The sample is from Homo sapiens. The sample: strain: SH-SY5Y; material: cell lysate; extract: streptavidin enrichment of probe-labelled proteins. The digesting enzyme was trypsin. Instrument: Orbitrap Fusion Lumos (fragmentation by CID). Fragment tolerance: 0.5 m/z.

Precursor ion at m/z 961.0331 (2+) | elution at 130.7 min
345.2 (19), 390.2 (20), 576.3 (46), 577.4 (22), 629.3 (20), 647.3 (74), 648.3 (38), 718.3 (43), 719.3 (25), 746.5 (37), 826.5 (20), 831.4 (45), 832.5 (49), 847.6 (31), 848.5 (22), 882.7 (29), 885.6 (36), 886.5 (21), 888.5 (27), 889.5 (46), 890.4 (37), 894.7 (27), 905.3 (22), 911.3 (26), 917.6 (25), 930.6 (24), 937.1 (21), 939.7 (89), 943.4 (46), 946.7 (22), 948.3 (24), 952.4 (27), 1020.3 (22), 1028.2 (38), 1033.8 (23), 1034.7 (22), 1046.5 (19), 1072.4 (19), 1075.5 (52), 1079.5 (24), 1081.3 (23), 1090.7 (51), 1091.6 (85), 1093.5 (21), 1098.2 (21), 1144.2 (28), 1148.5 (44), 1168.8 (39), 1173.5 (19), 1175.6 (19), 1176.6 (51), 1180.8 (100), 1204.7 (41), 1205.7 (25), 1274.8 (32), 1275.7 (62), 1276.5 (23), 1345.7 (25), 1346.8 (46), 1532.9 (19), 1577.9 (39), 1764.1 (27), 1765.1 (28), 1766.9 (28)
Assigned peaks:
y3 576.3
y3 isotope 577.4
y4-H2O 629.3
y4 647.3
y4 isotope 648.3
y5 718.3
y5 isotope 719.3
y6 832.5
b10-NH3 1072.4
y9 1075.5
Peptide: NDYLLNLAATNAAISK(+229.16)
Confidence in the match: 0.75
Precursor neutral mass: 1920.052 Da